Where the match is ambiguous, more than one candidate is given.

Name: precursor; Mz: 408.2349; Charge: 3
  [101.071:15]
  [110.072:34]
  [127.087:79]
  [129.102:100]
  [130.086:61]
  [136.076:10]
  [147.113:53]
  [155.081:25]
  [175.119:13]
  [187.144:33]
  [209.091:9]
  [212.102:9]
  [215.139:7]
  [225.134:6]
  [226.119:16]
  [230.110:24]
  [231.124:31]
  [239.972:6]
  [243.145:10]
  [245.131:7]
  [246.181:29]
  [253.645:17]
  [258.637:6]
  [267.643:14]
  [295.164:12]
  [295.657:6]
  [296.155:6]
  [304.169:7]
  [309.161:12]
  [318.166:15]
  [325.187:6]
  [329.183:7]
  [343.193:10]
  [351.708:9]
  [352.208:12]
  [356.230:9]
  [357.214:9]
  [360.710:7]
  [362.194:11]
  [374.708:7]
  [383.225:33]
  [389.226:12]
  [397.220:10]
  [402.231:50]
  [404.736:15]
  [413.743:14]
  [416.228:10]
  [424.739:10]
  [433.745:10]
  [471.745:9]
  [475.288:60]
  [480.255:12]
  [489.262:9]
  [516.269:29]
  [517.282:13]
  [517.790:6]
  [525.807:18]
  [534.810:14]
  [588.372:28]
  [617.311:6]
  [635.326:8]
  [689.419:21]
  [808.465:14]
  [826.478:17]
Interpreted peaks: y1 (147.113), y2 (246.181), y4 (475.288), y5 (588.372), y6 (689.419), y7 (826.478), y7²⁺ (413.743), y9²⁺ (534.810), y10³⁺ (389.226), b2 (155.081), b4 (397.220), b5²⁺ (267.643), b6 (635.326), b6²⁺ (318.166), b7²⁺ (374.708), b9²⁺ (489.262), y1-H2O (129.102), y1-NH3 (130.086), y3-H2O (356.230), y3-NH3 (357.214), y7-H2O (808.465), y7-H2O²⁺ (404.736), y9-H2O²⁺ (525.807), b5-H2O (516.269), b5-H2O²⁺ (258.637), b6-H2O (617.311), b6-H2O²⁺ (309.161), b8-H2O²⁺ (416.228), b9-H2O²⁺ (480.255), a2 (127.087), precursor-H2O³⁺ (402.231), internal-TL-CO (187.144), internal-PN (212.102), internal-TL (215.139), internal-NK (243.145), internal-TQV (329.183), imm(Q) (101.071), imm(H) (110.072)
Putative peptide: GPNKHTLTQVK
Reliability: very high
Error: -0.1 ppm; From protein: T-complex protein 1 subunit zeta-2 (CCT6B, Q92526); Position in protein: 378-388

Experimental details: Sample organism: Homo sapiens. Sample conditions: material: ejaculated spermatozoa. Protease for the digest: trypsin. Ions fragmented via HCD.